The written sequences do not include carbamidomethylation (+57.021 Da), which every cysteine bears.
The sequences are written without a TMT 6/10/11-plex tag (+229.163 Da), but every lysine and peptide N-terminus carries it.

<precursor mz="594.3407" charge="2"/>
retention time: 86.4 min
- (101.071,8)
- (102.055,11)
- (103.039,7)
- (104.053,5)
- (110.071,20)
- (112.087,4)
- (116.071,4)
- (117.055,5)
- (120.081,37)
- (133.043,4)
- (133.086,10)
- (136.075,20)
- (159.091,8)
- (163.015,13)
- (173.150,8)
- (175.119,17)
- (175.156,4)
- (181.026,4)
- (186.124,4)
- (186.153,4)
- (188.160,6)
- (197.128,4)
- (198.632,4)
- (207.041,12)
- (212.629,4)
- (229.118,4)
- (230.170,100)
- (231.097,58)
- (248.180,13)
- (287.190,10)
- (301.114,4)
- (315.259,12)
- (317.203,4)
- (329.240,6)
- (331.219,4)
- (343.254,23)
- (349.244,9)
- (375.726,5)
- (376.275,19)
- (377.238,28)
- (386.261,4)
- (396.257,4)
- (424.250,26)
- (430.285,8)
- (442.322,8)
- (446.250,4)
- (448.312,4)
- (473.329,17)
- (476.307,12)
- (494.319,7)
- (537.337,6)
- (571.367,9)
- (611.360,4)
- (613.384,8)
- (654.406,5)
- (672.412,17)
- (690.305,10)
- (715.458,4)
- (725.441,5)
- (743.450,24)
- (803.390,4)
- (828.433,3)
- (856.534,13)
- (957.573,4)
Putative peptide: IVETALTPD [0.99]
PTMs: only the fixed ones; Theoretical neutral mass: 1186.6648 Da; Matched intensity: 40%; Bonds covered: 7 of 8; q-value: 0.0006; Measured neutral mass: 1186.667 Da
Peak assignments: E immonium at 102.055, whole tag at 230.170, y2 at 231.097, a1 at 315.259, b1 at 343.254, b2 at 442.322, b3 at 571.367, b4-H2O at 654.406, b4 at 672.412, a5 at 715.458, b5-H2O at 725.441, b5 at 743.450, b6 at 856.534, b7 at 957.573

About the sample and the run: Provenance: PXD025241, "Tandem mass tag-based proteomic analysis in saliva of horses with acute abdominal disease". The biological material was derived from Equus caballus. Recorded for this sample: material: saliva; mixed conditions: acute abdominal disease and healthy horses with pooled internal standard. Protease used: trypsin. Measurements were performed with Q Exactive Plus as the instrument.